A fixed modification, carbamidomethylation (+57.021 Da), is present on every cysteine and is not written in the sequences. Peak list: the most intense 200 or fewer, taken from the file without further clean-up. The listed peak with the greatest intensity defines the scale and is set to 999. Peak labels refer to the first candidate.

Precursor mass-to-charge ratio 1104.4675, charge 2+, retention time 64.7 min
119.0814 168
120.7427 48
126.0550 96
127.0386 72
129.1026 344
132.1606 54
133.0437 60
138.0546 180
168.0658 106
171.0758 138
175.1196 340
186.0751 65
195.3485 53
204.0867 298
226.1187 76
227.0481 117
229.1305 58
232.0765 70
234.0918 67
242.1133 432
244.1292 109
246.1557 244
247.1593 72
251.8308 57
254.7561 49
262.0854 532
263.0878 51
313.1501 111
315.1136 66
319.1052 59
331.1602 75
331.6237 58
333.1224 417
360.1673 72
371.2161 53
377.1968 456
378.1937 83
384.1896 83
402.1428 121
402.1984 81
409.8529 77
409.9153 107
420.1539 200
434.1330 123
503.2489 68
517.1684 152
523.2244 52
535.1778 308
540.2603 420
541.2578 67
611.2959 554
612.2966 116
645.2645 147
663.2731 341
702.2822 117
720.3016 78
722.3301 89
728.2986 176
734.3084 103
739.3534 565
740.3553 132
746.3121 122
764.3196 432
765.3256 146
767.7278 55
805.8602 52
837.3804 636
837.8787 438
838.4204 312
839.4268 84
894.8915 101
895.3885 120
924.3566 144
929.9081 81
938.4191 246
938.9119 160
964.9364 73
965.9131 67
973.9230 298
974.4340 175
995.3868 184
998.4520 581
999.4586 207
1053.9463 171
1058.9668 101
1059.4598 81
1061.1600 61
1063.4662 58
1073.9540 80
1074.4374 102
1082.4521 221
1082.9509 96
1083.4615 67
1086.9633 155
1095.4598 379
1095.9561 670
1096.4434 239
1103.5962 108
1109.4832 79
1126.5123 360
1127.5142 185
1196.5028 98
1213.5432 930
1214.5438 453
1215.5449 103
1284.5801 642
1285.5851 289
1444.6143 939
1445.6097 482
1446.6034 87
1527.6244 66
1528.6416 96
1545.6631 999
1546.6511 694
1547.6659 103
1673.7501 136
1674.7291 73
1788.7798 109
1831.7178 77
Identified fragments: {"1545.6631": "y13", "1444.6143": "y12", "1213.5432": "y10", "1095.9561": "p-NH3++", "1284.5801": "y11", "837.3804": "y14++", "998.4520": "y8", "739.3534": "y6", "611.2959": "y5", "262.0854": "b2", "1445.6097": "y12 isotope", "377.1968": "y3", "1214.5438": "y10 isotope", "837.8787": "y14++ isotope", "764.3196": "b7", "540.2603": "y4", "333.1224": "b3", "1095.4598": "p-H2O++", "1126.5123": "y9", "663.2731": "b6", "175.1196": "y1", "838.4204": "y7", "535.1778": "b5", "973.9230": "y17++", "1285.5851": "y11 isotope", "938.4191": "y16++", "246.1557": "y2", "999.4586": "y8 isotope", "420.1539": "b4", "1127.5142": "y9 isotope", "995.3868": "b9", "1053.9463": "y18++", "517.1684": "b5-H2O", "645.2645": "b6-H2O", "765.3256": "b7 isotope", "924.3566": "b8", "1673.7501": "y14", "740.3553": "y6 isotope", "434.1330": "internal CASD", "746.3121": "b7-H2O", "402.1428": "b4-H2O", "895.3885": "y15++ isotope", "612.2966": "y5 isotope", "313.1501": "internal SDK-H2O", "1788.7798": "y15", "244.1292": "internal DK", "1215.5449": "y10 2nd isotope", "894.8915": "y15++", "1196.5028": "y10-NH3", "1528.6416": "y13-NH3", "722.3301": "y6-NH3", "1446.6034": "y12 2nd isotope", "839.4268": "y7 isotope", "402.1984": "internal ASDK", "929.9081": "y16-NH3++", "1109.4832": "y9-NH3", "1831.7178": "b16", "331.1602": "internal SDK", "964.9364": "y17-H2O++", "247.1593": "y2 isotope", "360.1673": "y3-NH3", "232.0765": "internal CA", "234.0918": "a2", "315.1136": "b3-H2O", "133.0437": "imm C(cam)", "319.1052": "internal CAS", "229.1305": "y2-NH3", "523.2244": "y4-NH3", "263.0878": "b2 isotope"}
Match: TCASDKTCASQCVQAYMAR
Estimated confidence: secure, 99%
PTMs: only the fixed ones; Elemental formula: C86H142N28O32S4; Precursor error: -1.1 ppm; From protein: lysozyme (DPMN_110550, A0A9D4KC82); Precursor neutral mass: 2206.920 Da; Residues whose order the peaks leave open: none

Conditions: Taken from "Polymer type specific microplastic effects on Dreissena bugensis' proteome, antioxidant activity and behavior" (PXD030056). Species of origin: Dreissena rostriformis bugensis. Conditions of this sample: material: digestive gland. Digestion: trypsin. Mass spectrometer: Q Exactive HF-X.